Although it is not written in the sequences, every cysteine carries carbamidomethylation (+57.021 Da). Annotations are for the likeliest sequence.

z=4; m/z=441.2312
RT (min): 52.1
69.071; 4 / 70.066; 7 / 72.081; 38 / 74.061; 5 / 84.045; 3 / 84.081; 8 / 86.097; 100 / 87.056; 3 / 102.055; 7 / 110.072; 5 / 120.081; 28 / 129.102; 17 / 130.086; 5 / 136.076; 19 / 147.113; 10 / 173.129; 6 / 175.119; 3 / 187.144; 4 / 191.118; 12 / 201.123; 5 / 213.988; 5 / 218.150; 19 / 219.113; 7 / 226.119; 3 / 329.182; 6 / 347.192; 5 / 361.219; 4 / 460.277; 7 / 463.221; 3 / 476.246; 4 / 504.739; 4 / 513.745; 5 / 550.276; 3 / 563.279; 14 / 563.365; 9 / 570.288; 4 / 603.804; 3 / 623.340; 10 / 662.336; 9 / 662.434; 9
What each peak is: 74.061 is y_1 2+ | 84.045 is E-H2O immonium | 84.081 is K-NH3 immonium | 86.097 is L/I immonium | 102.055 is E immonium | 110.072 is H immonium | 129.102 is y_1-H2O | 130.086 is y_1-NH3 | 136.076 is Y immonium | 147.113 is y_1 | 201.123 is a_2 | 218.150 is y_2 | 329.182 is y_3-H2O | 347.192 is y_3 | 460.277 is y_4 | 463.221 is b_7 2+ | 504.739 is b_8-H2O 2+ | 513.745 is b_8 2+ | 550.276 is y_13 3+ | 570.288 is b_9 2+ | 623.340 is y_5
Proposed peptide: IDKHMYHTLYLEAK
Probability: 0.99
Alternatives: nothing close
Monoisotopic mass: 1760.8920 Da; Error: +2.1 ppm; Intensity explained: 59%; Bond coverage: 8 of 13; Source protein: Ribosomal protein L19 (CNAG_04448, J9VSC8); Measured neutral mass: 1760.896 Da

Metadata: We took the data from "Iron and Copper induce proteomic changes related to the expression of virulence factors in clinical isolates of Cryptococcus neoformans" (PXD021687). The analysed material came from Cryptococcus neoformans VNI. Sample conditions: strain: clinical isolate 2807 (VNI); material: cytoplasmic protein extract of yeast cells; medium: minimal medium. Enzymatic digestion was performed using trypsin. Note that the instrument was Q Exactive HF.